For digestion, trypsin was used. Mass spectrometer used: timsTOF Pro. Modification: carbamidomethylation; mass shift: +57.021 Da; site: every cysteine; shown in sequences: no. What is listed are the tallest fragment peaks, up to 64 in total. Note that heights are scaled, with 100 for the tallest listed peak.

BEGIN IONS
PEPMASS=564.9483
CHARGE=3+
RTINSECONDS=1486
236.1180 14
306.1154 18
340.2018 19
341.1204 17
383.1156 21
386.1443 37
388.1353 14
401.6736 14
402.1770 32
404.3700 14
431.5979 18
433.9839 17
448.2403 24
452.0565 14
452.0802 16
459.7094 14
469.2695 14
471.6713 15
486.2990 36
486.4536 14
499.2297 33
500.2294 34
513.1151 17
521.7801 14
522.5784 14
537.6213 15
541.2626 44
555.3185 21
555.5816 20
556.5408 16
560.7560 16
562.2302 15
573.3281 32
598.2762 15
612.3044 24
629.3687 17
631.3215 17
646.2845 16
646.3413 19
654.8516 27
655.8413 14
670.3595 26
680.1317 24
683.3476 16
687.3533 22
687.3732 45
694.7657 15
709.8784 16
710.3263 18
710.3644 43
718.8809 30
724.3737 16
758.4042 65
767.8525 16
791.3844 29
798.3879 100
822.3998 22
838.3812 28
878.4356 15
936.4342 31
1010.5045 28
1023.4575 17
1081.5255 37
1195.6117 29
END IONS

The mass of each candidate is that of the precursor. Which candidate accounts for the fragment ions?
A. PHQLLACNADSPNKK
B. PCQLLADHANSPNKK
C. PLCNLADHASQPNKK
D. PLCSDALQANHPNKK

Option: B; peptide: PCQLLADHANSPNKK. The b and y ions that match come to 4 for A, 13 for B, 2 for C and 2 for D.

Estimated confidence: confident
Fragment matches: 386.1443 is b3+, 402.1770 is int(CQL), 448.2403 is y8++, 459.7094 is b8-NH3++, 469.2695 is y4-NH3+, 486.2990 is y4+, 499.2297 is b4+, 541.2626 is y10++, 555.3185 is y5-H2O+, 560.7560 is b10++, 573.3281 is y5+, 612.3044 is b5+, 683.3476 is b6+, 687.3732 is y6+, 709.8784 is y13-NH3++, 758.4042 is y7+, 798.3879 is b7+, 878.4356 is y8-NH3+, 1010.5045 is y9+, 1081.5255 is y10+